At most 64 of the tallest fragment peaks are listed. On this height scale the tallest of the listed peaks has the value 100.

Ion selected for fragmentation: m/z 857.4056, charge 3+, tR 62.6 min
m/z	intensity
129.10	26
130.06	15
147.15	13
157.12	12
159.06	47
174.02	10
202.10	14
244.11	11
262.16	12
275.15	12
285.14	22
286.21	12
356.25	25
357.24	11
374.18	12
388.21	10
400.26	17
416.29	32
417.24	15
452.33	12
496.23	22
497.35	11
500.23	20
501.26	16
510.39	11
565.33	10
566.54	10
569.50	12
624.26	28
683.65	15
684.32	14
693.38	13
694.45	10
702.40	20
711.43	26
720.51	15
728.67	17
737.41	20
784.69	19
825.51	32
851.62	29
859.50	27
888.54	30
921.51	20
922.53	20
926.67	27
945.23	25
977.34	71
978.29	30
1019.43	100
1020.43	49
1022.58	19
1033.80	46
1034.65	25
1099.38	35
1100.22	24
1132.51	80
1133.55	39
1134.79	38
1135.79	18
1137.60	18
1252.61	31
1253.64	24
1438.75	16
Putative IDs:
- RGTGQSDDSDIWDDTALIKAYDK (confidence 99%)
Modified residues: none
Elemental formula: C109H168N30O42
Share of listed intensity explained: 47%
Cleavages seen: 13 of 22
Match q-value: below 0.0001
Species: Homo sapiens
Residues whose order the peaks leave open: R1-Q5, S6-D7, D8-D10, A16-L17, A20-Y21
Annotation: 129.10 is a1+ or y1-H2O+, 147.15 is y1+, 159.06 is immonium W, 244.11 is y2-H2O+, 262.16 is y2+, 496.23 is y4+, 500.23 is b5+, 510.39 is b10++, 569.50 is y10++, 624.26 is y5+, 684.32 is b7-H2O+, 702.40 is b7+, 737.41 is y6+, 825.51 is b15++, 851.62 is precursor-H2O+++, 921.51 is y8+, 1019.43 is b10+, 1020.43 is b10+ isotope, 1022.58 is y9+, 1132.51 is b11+, 1133.55 is b11+ isotope, 1137.60 is y10+, 1252.61 is y11+, 1253.64 is y11+ isotope, 1438.75 is y12+

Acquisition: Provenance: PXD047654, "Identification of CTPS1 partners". The sample analysed here came from Homo sapiens. The study asks which proteins associate with the CTP synthetase CTPS1. GFP-tagged CTPS1 or GFP alone was stably expressed in CTPS1-knockout HEK293T cells and pulled down with anti-GFP beads for interactor identification by LC-MS/MS, with four independent samples per bait. Sample conditions: strain: HEK293T; material: cells; extract: GFP-Trap immunoprecipitate, on-bead tryptic digest. Proteins were cut into peptides with trypsin. Fragment spectra were generated by HCD and measured on Orbitrap Fusion. The fragment scans are low resolution (about ±0.5 m/z).